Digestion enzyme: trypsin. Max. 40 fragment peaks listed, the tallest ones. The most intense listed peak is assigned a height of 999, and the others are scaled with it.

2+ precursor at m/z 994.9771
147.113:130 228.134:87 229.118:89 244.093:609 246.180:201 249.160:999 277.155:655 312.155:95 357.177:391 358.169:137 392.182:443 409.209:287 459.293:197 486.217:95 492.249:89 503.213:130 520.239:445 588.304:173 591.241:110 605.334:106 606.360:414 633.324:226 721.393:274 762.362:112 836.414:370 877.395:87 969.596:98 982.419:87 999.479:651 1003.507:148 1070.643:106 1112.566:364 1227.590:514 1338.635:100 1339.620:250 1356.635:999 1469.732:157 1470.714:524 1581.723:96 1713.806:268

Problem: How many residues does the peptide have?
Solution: Peptide length = 16 residues.

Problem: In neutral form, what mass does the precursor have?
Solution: The value is 1987.940 Da, the product of (m/z − 1.00728) and 2.

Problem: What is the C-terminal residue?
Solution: K (lysine).

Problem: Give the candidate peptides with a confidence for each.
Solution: YLDQIEDLYDDFNVVK, confident

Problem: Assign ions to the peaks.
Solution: 147.113 y1; 246.180 y2; 459.293 y4; 606.360 y5; 721.393 y6; 836.414 y7; 999.479 y8; 1112.566 y9; 1227.590 y10; 1356.635 y11; 1469.732 y12; 277.155 b2; 392.182 b3; 520.239 b4; 633.324 b5; 762.362 b6; 877.395 b7; 1338.635 y11-H2O; 1339.620 y11-NH3; 503.213 b4-NH3; 249.160 a2; 492.249 a4; 605.334 a5; 229.118 int LD; 244.093 int DQ; 357.177 int LDQ; 486.217 int DQIE